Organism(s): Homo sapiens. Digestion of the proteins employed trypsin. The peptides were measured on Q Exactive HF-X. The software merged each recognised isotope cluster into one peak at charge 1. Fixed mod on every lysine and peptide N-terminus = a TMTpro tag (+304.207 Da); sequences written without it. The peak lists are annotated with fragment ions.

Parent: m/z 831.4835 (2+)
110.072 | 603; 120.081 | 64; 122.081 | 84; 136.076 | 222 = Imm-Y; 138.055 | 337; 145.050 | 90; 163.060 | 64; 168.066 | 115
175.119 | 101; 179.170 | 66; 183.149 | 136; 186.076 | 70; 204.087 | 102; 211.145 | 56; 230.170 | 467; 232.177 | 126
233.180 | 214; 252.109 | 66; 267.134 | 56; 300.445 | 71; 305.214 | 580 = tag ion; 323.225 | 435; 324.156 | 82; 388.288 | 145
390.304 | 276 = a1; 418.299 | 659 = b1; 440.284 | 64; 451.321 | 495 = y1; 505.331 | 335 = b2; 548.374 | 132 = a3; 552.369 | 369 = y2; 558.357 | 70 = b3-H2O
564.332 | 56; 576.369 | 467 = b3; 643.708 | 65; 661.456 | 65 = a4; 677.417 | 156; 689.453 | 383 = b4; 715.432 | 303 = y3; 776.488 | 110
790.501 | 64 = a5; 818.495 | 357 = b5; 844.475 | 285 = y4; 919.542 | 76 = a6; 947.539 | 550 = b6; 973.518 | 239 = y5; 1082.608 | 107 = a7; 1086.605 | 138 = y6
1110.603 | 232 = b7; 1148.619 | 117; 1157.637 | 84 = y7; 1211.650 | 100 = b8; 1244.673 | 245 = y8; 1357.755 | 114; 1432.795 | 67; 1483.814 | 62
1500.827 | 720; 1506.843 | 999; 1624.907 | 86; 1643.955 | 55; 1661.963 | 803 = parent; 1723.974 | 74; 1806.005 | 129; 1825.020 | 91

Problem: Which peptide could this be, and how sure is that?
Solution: LSALEEYTK 0.99

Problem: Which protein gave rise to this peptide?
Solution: Apolipoprotein A-I (APOA1, P02647), residues 254 to 262.

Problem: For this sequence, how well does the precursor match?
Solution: -0.5 ppm, based on a calculated m/z of 831.4839.

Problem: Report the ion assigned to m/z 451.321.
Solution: m/z 451.321 is identified as y1, representing the last residue (K), charge 1+.